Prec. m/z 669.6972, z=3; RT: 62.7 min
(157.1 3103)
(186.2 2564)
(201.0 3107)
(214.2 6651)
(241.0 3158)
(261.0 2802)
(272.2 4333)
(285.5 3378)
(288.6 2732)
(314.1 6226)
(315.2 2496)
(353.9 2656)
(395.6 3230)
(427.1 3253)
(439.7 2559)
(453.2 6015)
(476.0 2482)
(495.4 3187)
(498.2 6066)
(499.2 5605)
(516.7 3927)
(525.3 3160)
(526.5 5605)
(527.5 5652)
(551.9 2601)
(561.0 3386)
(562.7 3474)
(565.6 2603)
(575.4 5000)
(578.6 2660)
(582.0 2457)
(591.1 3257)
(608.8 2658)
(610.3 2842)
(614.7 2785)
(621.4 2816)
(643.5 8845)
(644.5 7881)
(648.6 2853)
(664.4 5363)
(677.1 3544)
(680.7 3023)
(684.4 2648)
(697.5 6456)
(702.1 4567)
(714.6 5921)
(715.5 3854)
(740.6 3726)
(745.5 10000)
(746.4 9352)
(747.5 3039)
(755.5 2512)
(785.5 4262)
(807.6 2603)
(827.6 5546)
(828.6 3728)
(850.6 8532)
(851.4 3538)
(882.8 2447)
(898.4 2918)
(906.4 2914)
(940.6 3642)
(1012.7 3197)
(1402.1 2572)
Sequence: (+57.02)-AGGALAGAAIGGAGGAIAGAATAPR (70%)
Neutral mass: 2006.070 Da
Labelled peaks: y2 272.2; y7 643.5; y8 714.6; y9 827.6; y10 898.4; y12 1012.7; y19++ 755.5; b2 186.2; b4 314.1; b9 697.5; b16++ 591.1; b16-H2O++ 582.0; y9 isotope 828.6

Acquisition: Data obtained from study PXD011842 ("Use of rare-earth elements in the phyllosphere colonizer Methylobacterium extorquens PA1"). Sample: Methylorubrum extorquens PA1. Recorded for this sample: strain: PA1; material: bacterial cells. Protease used: trypsin. The instrument was Orbitrap Fusion, and the fragmentation method was HCD. The fragment scans are low resolution (about ±0.5 m/z).